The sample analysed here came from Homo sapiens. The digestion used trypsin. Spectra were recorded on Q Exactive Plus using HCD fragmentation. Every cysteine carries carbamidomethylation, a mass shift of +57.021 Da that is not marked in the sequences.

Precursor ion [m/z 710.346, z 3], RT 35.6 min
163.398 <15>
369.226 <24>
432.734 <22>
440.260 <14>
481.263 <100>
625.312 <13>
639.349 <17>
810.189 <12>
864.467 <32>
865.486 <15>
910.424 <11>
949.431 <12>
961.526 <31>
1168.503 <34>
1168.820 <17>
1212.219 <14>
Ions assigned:
m/z 369.226: y3
m/z 440.260: y4
m/z 639.349: y6
m/z 864.467: y8
m/z 432.734: y8^2+
m/z 961.526: y9
m/z 481.263: y9^2+
m/z 625.312: b6
m/z 910.424: b9
m/z 1168.503: b11
ID: APQAWAGPMEEPPQAQAPPR, probability 90%
PTMs: none | Explained intensity: 78% | Bond coverage: 7 of 19 | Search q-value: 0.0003 | Protein: Drebrin (DBN1, Q16643) | Location: 393-412 | Species: Homo sapiens